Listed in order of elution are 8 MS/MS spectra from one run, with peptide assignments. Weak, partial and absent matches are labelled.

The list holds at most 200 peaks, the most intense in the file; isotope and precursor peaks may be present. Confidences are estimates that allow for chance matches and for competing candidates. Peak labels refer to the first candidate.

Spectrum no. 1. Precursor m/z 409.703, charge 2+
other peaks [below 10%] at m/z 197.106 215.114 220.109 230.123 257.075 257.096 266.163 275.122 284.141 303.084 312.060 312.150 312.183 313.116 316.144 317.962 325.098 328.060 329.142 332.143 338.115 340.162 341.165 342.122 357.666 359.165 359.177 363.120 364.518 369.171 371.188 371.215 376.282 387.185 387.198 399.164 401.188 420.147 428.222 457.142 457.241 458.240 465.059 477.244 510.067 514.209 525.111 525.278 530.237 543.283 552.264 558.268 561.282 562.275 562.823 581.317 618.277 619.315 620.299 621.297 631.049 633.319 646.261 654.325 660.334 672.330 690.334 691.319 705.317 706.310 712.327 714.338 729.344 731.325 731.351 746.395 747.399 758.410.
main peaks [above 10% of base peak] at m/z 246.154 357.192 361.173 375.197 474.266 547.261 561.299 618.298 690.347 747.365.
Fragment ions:
246.154  y2 +AR
375.197  y3 +E
474.266  y4 +V
561.299  y5 +S
690.347  y6 +E
747.365  y7 +G
357.192  y3-H2O
457.241  y4-NH3
543.283  y5-H2O
672.330  y6-H2O
729.344  y7-H2O
401.188  parent-NH3 2+
387.185  internal SVEA
Candidate: AGESVEAR [0.99]
Theoretical neutral mass: 817.3930 Da; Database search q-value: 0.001; Stretches of unproven order: A7-R8

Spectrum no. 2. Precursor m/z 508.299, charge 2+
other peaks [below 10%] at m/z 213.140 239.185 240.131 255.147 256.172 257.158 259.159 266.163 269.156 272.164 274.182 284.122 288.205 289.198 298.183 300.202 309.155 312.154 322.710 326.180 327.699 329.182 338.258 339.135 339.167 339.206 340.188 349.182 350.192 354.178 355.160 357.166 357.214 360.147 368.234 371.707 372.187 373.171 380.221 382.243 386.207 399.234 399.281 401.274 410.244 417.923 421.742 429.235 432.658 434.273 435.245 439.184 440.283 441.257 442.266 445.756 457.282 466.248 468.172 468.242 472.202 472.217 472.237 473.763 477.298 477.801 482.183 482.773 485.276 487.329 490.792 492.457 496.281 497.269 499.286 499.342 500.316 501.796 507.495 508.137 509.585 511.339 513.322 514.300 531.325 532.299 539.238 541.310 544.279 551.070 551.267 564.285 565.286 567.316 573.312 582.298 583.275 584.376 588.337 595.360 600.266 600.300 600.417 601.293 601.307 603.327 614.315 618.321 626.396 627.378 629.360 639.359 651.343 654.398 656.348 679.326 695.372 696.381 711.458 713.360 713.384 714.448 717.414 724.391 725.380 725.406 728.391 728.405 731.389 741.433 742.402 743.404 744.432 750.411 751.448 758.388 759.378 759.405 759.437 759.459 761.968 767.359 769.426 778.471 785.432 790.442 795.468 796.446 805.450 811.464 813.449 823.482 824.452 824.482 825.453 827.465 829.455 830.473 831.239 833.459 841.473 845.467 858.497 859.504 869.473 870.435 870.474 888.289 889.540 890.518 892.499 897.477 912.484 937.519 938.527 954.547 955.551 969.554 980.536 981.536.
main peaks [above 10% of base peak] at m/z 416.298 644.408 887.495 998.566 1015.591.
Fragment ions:
288.205  y2 +LR
416.298  y3 +K
531.325  y4 +D
266.163  y4 2+
644.408  y5 +I
322.710  y5 2+
759.437  y6 +D
380.221  y6 2+
830.473  y7 +A
887.495  y8 +G
257.158  b3 +KGA
372.187  b4 +D
485.276  b5 +I
600.300  b6 +D
728.391  b7 +K
841.473  b8 +L
514.300  y4-NH3
626.396  y5-H2O
627.378  y5-NH3
741.433  y6-H2O
371.707  y6-NH3 2+
813.449  y7-NH3
435.245  y8-H2O 2+
354.178  b4-H2O
355.160  b4-NH3
468.242  b5-NH3
583.275  b6-NH3
824.452  b8-NH3
1015.591  parent
357.214  internal IDK
472.237  internal DIDK
601.307  b6 M+1
Candidate: KGADIDKLR [0.99]
Theoretical neutral mass: 1014.5822 Da; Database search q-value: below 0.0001; Stretches of unproven order: none

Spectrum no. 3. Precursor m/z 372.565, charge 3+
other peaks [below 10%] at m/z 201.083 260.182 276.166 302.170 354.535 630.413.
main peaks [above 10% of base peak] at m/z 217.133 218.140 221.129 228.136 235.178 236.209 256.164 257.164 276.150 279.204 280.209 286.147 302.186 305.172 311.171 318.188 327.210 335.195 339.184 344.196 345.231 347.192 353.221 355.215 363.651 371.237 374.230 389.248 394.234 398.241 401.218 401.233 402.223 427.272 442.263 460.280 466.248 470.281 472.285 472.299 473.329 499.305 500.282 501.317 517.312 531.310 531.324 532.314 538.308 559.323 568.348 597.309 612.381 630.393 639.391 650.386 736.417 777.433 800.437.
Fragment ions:
276.150  y2 +EK
347.192  y3 +A
460.280  y4 +L
531.310  y5 +A
630.393  y6 +V
442.263  y4-H2O
612.381  y6-H2O
568.348  b5-NH3
639.391  b6-NH3
256.164  internal ALA
344.196  internal PFV
Candidate: LKPFVALAEK [0.98]
Theoretical neutral mass: 1114.6750 Da; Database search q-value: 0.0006; Stretches of unproven order: L1-F4, E9-K10

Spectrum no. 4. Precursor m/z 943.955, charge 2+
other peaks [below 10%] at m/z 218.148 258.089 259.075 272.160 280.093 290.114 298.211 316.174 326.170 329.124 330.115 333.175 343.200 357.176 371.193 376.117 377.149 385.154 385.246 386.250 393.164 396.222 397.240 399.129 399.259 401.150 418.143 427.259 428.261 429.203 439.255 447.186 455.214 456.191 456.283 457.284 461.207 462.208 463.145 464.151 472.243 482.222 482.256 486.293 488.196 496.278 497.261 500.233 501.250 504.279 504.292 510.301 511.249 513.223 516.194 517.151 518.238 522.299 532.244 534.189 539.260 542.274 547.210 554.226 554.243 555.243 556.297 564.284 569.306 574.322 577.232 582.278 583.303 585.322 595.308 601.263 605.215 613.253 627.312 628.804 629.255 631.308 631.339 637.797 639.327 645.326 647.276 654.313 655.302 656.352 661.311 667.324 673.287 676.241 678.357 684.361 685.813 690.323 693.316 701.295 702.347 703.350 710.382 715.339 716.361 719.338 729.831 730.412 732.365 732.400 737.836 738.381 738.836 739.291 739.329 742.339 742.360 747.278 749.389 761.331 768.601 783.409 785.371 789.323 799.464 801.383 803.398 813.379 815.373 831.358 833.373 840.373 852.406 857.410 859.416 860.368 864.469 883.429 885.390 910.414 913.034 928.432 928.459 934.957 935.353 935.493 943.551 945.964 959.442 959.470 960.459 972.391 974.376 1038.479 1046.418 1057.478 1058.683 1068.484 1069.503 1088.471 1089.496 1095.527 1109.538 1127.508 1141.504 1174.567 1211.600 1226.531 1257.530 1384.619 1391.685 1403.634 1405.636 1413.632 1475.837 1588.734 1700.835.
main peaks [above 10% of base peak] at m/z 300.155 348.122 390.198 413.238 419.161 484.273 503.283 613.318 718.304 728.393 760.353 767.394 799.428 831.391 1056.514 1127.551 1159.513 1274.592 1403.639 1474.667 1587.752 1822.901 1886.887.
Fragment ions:
218.148  y2 +AK
333.175  y3 +D
390.198  y4 +G
503.283  y5 +I
574.322  y6 +A
631.339  y7 +G
728.393  y8 +P
799.428  y9 +A
959.470  y10 +C[+57.0215]
1056.514  y11 +P
1127.551  y12 +A
564.284  y12 2+
1274.592  y13 +M[+15.9949]
637.797  y13 2+
1403.634  y14 +E
1474.667  y15 +A
737.836  y15 2+
1587.752  y16 +I
1700.835  y17 +L
300.155  b3 +DAL
413.238  b4 +I
484.273  b5 +A
613.318  b6 +E
760.353  b7 +M[+15.9949]
831.391  b8 +A
1088.471  b10 +PC[+57.0215]
1159.513  b11 +A
1384.619  b14 +PGA
710.382  y8-H2O
1109.538  y12-H2O
693.316  y14-H2O 2+
785.371  y16-H2O 2+
595.308  b6-H2O
742.339  b7-H2O
767.394  b8-CH4SO
813.379  b8-H2O
1141.504  b11-H2O
272.160  a3
385.246  a4
456.283  a5
585.322  a6
803.398  a8
934.957  parent-H2O 2+
1886.887  parent
258.089  internal PC[+57.0215]
298.211  internal ALI
348.122  internal AEM[+15.9949]
357.176  internal AIGD
396.222  internal PGAIG
419.161  internal AEM[+15.9949]A
461.207  internal IAEM[+15.9949]
511.249  internal PGAIGD
554.243  internal PC[+57.0215]APGA
457.284  a5 M+1
462.208  internal IAEM[+15.9949] M+1
Candidate: DALIAEM[+15.9949]APC[+57.0215]APGAIGDAK [0.99]
Theoretical neutral mass: 1885.8914 Da; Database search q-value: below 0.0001; Stretches of unproven order: D1-A2, A18-K19

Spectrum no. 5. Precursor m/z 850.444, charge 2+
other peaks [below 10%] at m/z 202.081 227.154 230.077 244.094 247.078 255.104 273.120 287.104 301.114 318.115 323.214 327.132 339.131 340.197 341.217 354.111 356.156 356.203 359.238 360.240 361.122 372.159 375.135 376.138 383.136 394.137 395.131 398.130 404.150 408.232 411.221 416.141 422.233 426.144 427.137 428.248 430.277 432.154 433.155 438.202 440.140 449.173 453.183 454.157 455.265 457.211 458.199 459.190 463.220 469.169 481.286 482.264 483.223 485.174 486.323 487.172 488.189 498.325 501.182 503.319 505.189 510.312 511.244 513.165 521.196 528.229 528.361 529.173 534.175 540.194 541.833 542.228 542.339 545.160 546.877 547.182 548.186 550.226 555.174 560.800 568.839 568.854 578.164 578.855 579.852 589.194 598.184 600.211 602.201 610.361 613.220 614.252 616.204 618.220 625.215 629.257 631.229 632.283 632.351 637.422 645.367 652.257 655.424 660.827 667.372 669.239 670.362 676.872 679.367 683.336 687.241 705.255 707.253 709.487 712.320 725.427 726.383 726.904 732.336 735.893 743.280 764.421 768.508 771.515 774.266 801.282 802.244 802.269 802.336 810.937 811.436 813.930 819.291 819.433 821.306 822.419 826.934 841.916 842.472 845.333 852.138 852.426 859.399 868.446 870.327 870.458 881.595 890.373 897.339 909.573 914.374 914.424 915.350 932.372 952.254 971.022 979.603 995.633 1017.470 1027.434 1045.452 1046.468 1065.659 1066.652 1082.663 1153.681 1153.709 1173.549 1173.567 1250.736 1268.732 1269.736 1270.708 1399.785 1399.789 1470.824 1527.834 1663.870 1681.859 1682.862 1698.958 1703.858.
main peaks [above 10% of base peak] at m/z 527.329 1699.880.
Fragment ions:
359.238  y3 +LAR
430.277  y4 +A
527.329  y5 +P
655.424  y6 +K
768.508  y7 +L
881.595  y8 +L
995.633  y9 +N
498.325  y9 2+
1082.663  y10 +S
541.833  y10 2+
1153.709  y11 +A
1268.732  y12 +D
1399.785  y13 +M
1470.824  y14 +A
1527.834  y15 +G
764.421  y15 2+
230.077  b3 +GDG
301.114  b4 +A
432.154  b5 +M
547.182  b6 +D
618.220  b7 +A
705.255  b8 +S
819.291  b9 +N
932.372  b10 +L
1045.452  b11 +L
1173.549  b12 +K
510.312  y5-NH3
568.839  y11-NH3 2+
1250.736  y12-H2O
726.904  y14-H2O 2+
529.173  b6-H2O
600.211  b7-H2O
687.241  b8-H2O
801.282  b9-H2O
802.269  b9-NH3
914.374  b10-H2O
915.350  b10-NH3
202.081  a3
273.120  a4
1017.470  a11
1699.880  parent
244.094  internal DGA
341.217  internal NLL
375.135  internal DGAM
428.248  internal SNLL
360.240  y3 M+1
433.155  b5 M+1
1269.736  y12 M+1
Candidate: GDGAMDASNLLKPALAR [0.99]
Theoretical neutral mass: 1698.8723 Da; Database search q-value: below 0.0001; Stretches of unproven order: G1-D2, L15-R17

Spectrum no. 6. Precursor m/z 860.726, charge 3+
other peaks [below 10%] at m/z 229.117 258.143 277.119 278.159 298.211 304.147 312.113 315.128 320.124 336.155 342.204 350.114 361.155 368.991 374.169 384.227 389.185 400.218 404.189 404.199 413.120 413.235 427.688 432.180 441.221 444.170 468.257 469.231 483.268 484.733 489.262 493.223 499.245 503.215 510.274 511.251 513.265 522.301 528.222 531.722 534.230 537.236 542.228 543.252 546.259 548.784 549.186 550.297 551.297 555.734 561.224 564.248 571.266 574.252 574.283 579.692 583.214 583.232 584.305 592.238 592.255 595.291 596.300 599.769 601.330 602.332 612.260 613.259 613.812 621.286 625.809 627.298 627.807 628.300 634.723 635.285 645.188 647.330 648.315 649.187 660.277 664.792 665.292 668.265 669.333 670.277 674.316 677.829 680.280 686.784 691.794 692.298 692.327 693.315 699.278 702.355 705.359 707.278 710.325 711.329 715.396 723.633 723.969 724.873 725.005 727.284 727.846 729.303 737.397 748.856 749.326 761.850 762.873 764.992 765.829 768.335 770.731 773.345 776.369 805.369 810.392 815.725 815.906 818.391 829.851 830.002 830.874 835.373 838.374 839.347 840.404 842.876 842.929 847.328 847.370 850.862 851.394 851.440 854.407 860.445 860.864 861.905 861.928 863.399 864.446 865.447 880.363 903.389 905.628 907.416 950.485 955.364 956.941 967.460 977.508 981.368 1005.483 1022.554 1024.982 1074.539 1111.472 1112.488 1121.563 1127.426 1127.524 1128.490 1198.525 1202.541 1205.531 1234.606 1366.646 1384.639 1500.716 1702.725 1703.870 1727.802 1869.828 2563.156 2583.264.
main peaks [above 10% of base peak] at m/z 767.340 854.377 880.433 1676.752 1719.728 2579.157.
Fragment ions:
404.189  y3 +NDR
670.277  y5 +HE
854.377  y7 +SP
427.688  y7 2+
967.460  y8 +L
564.248  y9 2+ +C[+57.0215]
1198.525  y10 +A
599.769  y10 2+
850.862  y14 2+
298.211  b3 +ALL
413.235  b4 +D
550.297  b5 +H
710.325  b6 +C[+57.0215]
767.340  b7 +G
880.433  b8 +L
627.298  b11 2+ +PFE
907.416  b16 2+
555.734  y9-NH3 2+
692.327  b6-H2O
749.326  b7-H2O
522.301  a5
342.204  internal LLD
361.155  internal C[+57.0215]LS
374.169  internal PFE
413.120  internal DHC[+57.0215]
503.215  internal PFEE
574.252  internal PFEEA
711.329  b6 M+1
Candidate: ALLDHC[+57.0215]GLPFEEAC[+57.0215]LSPHENDR [0.99]
Theoretical neutral mass: 2579.1533 Da; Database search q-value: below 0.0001; Stretches of unproven order: A1-L3, P9-E11, H18-E19, N20-R22

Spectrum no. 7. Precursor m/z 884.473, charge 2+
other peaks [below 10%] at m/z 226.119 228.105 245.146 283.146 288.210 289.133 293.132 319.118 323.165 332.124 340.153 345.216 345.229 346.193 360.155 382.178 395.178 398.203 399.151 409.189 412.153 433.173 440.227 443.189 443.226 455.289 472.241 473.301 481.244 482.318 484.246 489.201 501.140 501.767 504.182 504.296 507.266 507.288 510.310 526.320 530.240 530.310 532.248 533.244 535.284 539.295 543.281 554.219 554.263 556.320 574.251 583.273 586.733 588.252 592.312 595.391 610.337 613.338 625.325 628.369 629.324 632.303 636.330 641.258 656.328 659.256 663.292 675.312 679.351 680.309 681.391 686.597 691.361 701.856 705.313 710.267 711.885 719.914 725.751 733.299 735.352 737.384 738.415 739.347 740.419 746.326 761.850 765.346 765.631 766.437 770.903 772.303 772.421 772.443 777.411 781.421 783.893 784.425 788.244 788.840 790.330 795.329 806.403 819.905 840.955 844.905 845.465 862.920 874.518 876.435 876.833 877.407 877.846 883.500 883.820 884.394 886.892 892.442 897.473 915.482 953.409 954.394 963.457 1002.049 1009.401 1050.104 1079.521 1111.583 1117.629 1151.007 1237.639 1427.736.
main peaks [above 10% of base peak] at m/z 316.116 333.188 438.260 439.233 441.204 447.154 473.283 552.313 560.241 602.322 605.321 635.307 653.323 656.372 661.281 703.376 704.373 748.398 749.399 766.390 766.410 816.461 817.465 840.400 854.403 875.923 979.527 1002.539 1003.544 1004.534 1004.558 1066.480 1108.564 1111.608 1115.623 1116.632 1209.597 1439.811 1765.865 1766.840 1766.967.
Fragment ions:
333.188  y3 +GTR
1002.539  y10
1115.623  y11 +I
1439.811  y14 +PQV
554.263  b6
653.323  b7 +V
766.410  b8 +I
748.398  b8-H2O
738.415  a8
749.399  b8-H2O M+1
1003.544  y10 M+1
1116.632  y11 M+1
1117.629  y11 M+2
Candidate: DVGGPQVIPPASLGFGTR [0.90]
Theoretical neutral mass: 1766.9315 Da; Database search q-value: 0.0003; Stretches of unproven order: D1-G4, P5-Q6, P9-F15, G16-R18
Probably mixed in: MAEDLTEYLTEQGIR, charge 2, m/z 884.93; its peaks: b4 447.154, y4 473.283, b5 560.241, y6 703.376, b7 790.330, y7 816.461, y8 979.527, b9 1066.480, y9 1108.564

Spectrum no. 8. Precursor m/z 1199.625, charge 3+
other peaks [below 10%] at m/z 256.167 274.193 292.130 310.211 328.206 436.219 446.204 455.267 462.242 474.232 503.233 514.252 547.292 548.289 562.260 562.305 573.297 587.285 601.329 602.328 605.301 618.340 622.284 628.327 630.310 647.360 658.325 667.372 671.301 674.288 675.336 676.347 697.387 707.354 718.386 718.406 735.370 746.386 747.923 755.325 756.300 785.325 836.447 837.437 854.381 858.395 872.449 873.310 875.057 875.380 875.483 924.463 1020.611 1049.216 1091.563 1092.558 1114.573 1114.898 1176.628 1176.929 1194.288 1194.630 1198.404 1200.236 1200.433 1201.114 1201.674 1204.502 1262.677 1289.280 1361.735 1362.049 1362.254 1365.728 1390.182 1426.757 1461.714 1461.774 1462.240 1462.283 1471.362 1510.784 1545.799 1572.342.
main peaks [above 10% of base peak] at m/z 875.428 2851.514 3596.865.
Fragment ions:
735.370  y8
1262.677  y26 2+
1361.735  y28 2+ +PT
2851.514  y29 +E
1461.774  y30 2+ +A
1114.573  y34 3+
256.167  b3 +ALA
455.267  b5 +AQ
746.386  b8 +GYA
875.428  b9 +E
1510.784  b31 2+
1091.563  y23-H2O 2+
658.325  b7-NH3
858.395  b9-NH3
3596.865  parent
292.130  internal GYA
1114.898  y34 3+ M+1
1462.283  y30 2+ M+1
Candidate: ALAAQGYAEPTPVQAAVLAADAADRDLLVSAQTGSGK [0.60]

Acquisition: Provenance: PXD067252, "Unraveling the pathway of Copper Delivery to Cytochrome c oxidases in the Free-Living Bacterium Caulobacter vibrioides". The biological material was derived from Caulobacter vibrioides NA1000. Sample conditions: strain: NA1000; material: whole cells. Protein cleavage by trypsin. Which instrument? timsTOF Pro.